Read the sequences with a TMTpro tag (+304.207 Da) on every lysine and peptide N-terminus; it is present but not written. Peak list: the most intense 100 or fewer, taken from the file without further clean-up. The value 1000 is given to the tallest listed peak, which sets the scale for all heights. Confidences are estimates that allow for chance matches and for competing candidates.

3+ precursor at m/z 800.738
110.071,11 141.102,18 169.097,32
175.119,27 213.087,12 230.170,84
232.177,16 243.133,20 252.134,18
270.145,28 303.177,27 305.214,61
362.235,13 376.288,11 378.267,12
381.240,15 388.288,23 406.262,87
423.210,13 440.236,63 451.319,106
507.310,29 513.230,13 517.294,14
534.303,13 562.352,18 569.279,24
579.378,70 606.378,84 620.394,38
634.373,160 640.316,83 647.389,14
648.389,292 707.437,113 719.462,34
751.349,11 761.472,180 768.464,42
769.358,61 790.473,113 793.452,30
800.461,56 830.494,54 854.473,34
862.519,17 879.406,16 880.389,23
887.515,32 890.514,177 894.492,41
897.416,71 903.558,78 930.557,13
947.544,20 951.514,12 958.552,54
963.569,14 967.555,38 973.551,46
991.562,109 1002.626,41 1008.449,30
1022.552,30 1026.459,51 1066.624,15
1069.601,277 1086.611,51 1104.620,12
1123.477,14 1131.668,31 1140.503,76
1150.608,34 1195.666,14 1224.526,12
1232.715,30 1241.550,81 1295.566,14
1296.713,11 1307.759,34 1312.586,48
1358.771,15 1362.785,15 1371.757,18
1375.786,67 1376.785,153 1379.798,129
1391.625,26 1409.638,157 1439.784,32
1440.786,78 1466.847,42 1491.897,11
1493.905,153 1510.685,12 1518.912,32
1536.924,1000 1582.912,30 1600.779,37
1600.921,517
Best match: TEILETPATNEQEAEHQR
Assignment confidence: very strong
Backbone bonds with an ion: 16 of 17
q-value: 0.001
Source protein: Ras GTPase-activating-like protein IQGAP1 (Iqgap1, Q9JKF1)
Species: Mus musculus
Observed mass: 2399.192 Da
Termini: one end was not made by the enzyme
Order not fixed by the main ion series: E2-I3
Fragment matches: 110.07 is immonium H, 175.12 is y1, 252.13 is internal-TPA-H2O, 270.15 is internal-TPA, 303.18 is y2, 305.21 is cleaved tag, 378.27 is a1, 406.26 is b1, 423.21 is y3-NH3, 440.24 is y3, 507.31 is a2, 513.23 is internal-PATNE, 517.29 is b2-H2O, 569.28 is y4, 620.39 is a3, 640.32 is y5, 648.39 is b3, 751.35 is y6-H2O, 761.47 is b4, 769.36 is y6, 862.52 is a5, 879.41 is y7-H2O, 880.39 is y7-NH3, 890.51 is b5, 897.42 is y7, 963.57 is a6, 973.55 is b6-H2O, 991.56 is b6, 1008.45 is y8-H2O, 1026.46 is y8, 1123.48 is y9-NH3, 1140.50 is y9, 1224.53 is y10-NH3, 1241.55 is y10, 1295.57 is y11-NH3, 1312.59 is y11, 1391.63 is y12-H2O, 1409.64 is y12, 1510.69 is y13

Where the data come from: organism=Mus musculus. Experimental condition: strain: C57BL/6J; genotype: wild type; mixed in run: ages 6, 15, 24 and 30 months. Digested with trypsin. Instrument | Orbitrap Fusion Lumos.